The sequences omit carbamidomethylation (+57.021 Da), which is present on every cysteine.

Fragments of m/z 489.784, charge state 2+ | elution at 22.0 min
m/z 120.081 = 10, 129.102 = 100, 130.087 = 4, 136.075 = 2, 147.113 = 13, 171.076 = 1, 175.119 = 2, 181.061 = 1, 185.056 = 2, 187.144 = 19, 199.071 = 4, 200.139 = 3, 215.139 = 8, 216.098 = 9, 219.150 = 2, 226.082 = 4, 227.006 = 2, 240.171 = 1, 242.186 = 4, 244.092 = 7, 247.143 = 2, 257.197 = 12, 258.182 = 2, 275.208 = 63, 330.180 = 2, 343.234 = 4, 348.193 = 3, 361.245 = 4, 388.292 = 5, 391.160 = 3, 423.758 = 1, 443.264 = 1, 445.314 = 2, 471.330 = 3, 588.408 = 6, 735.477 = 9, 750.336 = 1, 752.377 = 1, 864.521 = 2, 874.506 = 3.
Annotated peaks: 147.113 [y1 +K]; 275.208 [y2 +K]; 388.292 [y3 +L]; 588.408 [y5 +VT]; 735.477 [y6 +F]; 864.521 [y7 +E]; 244.092 [b2 +NE]; 391.160 [b3 +F]; 129.102 [y1-H2O]; 130.087 [y1-NH3]; 257.197 [y2-H2O]; 258.182 [y2-NH3]; 471.330 [y4-H2O]; 423.758 [y7-H2O^2+]; 226.082 [b2-H2O]; 216.098 [a2]; 187.144 [internal TL-CO]; 215.139 [internal TL]; 219.150 [internal FV-CO]; 242.186 [internal LK]; 247.143 [internal FV]; 330.180 [internal FVT-H2O]; 343.234 [internal TLK]; 348.193 [internal FVT]; 120.081 [immonium F]
Best hit: NEFVTLKK
Probability: 50%
Also possible: NEFVTIKK 50%
Leucine and isoleucine cannot be told apart here.

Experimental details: The sample material stems from Homo sapiens. Peptides were generated by digestion with trypsin. The measurements used Orbitrap Exploris 480 as the mass spectrometer and HCD for fragmentation.